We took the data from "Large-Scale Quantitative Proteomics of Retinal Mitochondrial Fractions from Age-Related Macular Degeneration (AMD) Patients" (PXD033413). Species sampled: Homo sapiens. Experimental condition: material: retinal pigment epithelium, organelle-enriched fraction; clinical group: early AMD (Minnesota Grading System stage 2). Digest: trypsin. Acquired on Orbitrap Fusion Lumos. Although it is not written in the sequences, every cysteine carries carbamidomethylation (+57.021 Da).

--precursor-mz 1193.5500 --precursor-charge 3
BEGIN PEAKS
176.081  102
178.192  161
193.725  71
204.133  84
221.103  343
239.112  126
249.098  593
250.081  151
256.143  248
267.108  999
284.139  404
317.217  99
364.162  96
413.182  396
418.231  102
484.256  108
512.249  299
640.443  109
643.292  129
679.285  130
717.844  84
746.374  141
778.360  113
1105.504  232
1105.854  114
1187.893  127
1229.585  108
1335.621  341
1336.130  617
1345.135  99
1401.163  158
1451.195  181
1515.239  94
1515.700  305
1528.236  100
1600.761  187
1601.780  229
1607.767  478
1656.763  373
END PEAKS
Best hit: EHPWEVMPDLYFYRDPEEIEKEEQAAAEK
Conf.: good
Mods: none
Molecular formula: C161H232N38O53S
Share of listed intensity explained: 64%
Observed mass: 3577.628 Da
Order not shown by the fragments: E1-H2, W4-E5, P8-D9, L10-D15, P16-E22, E23-A25, A26-K29
Matched peaks: 239.11 = a2 | 249.10 = b2-H2O | 256.14 = internal-PW-CO | 267.11 = b2 | 284.14 = internal-PW | 364.16 = b3 | 413.18 = internal-PWE | 418.23 = y4 | 512.25 = internal-PWEV | 643.29 = internal-PWEVM | 679.29 = b5 | 746.37 = y7 | 778.36 = b6 | 1187.89 = parent-NH3+++ | 1229.59 = y20++ | 1335.62 = y22++ | 1336.13 = y22++ isotope | 1401.16 = y23++ | 1600.76 = y14 | 1656.76 = y27++